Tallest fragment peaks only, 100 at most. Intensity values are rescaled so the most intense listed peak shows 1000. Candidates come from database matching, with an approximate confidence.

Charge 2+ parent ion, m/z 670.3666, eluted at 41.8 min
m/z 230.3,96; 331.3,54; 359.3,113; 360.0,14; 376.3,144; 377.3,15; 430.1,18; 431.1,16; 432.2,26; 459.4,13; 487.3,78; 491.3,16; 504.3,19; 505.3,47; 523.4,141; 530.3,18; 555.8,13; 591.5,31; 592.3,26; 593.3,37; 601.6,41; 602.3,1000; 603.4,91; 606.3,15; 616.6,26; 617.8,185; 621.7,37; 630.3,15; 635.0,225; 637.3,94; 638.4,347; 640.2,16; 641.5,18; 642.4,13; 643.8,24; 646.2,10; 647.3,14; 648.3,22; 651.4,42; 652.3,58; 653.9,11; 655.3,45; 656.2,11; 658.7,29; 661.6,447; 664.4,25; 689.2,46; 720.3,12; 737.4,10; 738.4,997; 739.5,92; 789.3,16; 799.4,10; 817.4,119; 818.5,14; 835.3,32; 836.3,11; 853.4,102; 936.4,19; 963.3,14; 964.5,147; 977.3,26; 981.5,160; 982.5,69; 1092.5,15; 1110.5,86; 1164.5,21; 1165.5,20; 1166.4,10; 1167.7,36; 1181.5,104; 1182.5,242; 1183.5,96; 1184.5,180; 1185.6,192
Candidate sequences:
- [TMT6plex]-EQDSQFK[TMT6plex]	firm, 99%
Modified residues: a TMT 6/10/11-plex tag on the N-terminus and a TMT 6/10/11-plex tag on K7
Molecular formula: C53[13C]8H96N12[15N]2O19
Explained intensity: 59%
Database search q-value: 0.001
From protein: ATPase family gene 2 protein homolog A (Afg2a, Q3UMC0)
Location: 343-349
Protein's organism: Mus musculus
Ions assigned: 331.3 a1, 359.3 b1, 376.3 y1, 377.3 y1 iso1, 487.3 b2, 505.3 y2-18, 523.4 y2, 602.3 b3, 603.4 b3 iso1, 651.4 y3, 661.6 precursor-18(2+), 689.2 b4, 738.4 y4, 739.5 y4 iso1, 817.4 b5, 818.5 b5 iso1, 853.4 y5, 964.5 b6, 981.5 y6, 982.5 y6 iso1

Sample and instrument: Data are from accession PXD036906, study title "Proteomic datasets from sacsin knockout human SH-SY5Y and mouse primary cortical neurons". Sample from Mus musculus. The enzyme used for digestion was trypsin. Tandem mass spectra were obtained by CID. Fragment m/z values are accurate only to about 0.5.